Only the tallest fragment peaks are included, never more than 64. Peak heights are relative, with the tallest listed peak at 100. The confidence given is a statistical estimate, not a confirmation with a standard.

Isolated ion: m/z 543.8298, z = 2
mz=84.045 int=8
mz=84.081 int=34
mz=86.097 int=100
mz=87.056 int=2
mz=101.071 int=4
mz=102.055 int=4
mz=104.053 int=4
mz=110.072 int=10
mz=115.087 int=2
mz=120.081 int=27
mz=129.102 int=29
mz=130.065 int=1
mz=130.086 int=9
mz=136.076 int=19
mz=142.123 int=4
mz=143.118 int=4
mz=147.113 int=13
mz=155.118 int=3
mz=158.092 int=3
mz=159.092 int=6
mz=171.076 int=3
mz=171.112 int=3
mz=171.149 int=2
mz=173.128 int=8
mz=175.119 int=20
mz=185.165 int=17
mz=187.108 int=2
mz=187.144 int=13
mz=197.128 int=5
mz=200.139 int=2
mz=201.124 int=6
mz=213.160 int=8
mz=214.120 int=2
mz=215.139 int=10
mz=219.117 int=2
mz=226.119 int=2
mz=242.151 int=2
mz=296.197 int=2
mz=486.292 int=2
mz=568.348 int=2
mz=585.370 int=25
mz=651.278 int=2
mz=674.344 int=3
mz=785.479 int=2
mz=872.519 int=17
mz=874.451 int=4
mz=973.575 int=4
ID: ITSTVPTVLR
Probability: 99%
Formula: C48H87N13O15
Share of listed intensity explained: 53%
Cleavages seen: 5 of 9
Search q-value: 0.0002
Measured neutral mass: 1085.645 Da
Order not shown by the fragments: T4-V5, P6-L9
Matched peaks:
mz=84.045 int=8 <n/a>
mz=84.081 int=34 <n/a>
mz=86.097 int=100 <imm(L/I)>
mz=87.056 int=2 <n/a>
mz=101.071 int=4 <n/a>
mz=102.055 int=4 <n/a>
mz=104.053 int=4 <n/a>
mz=110.072 int=10 <n/a>
mz=115.087 int=2 <n/a>
mz=120.081 int=27 <n/a>
mz=129.102 int=29 <n/a>
mz=130.065 int=1 <n/a>
mz=130.086 int=9 <n/a>
mz=136.076 int=19 <n/a>
mz=142.123 int=4 <n/a>
mz=143.118 int=4 <n/a>
mz=147.113 int=13 <n/a>
mz=155.118 int=3 <n/a>
mz=158.092 int=3 <y1-17>
mz=159.092 int=6 <n/a>
mz=171.076 int=3 <n/a>
mz=171.112 int=3 <n/a>
mz=171.149 int=2 <n/a>
mz=173.128 int=8 <int(TV-28)>
mz=175.119 int=20 <y1>
mz=185.165 int=17 <int(VL-28)>
mz=187.108 int=2 <n/a>
mz=187.144 int=13 <a2>
mz=197.128 int=5 <b2-18>
mz=200.139 int=2 <n/a>
mz=201.124 int=6 <int(TV)>
mz=213.160 int=8 <int(VL)>
mz=214.120 int=2 <n/a>
mz=215.139 int=10 <b2>
mz=219.117 int=2 <n/a>
mz=226.119 int=2 <n/a>
mz=242.151 int=2 <n/a>
mz=296.197 int=2 <n/a>
mz=486.292 int=2 <n/a>
mz=568.348 int=2 <y5-17>
mz=585.370 int=25 <y5>
mz=651.278 int=2 <n/a>
mz=674.344 int=3 <n/a>
mz=785.479 int=2 <y7>
mz=872.519 int=17 <y8>
mz=874.451 int=4 <n/a>
mz=973.575 int=4 <y9>

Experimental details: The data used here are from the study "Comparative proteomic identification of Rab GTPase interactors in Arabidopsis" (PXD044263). Taxonomy: Arabidopsis thaliana. Conditions of this sample: strain: Col-0; material: roots; treatment: naphthyl acetic acid; dose: 5 µM; time: 3 days after treatment (17 days growth); medium: 0.3x Murashige and Skoog, 1% sucrose, liquid; extract: anti-GFP co-immunoprecipitation of crosslinked microsomes. Protein digestion was performed with trypsin. Instrument used: Q Exactive.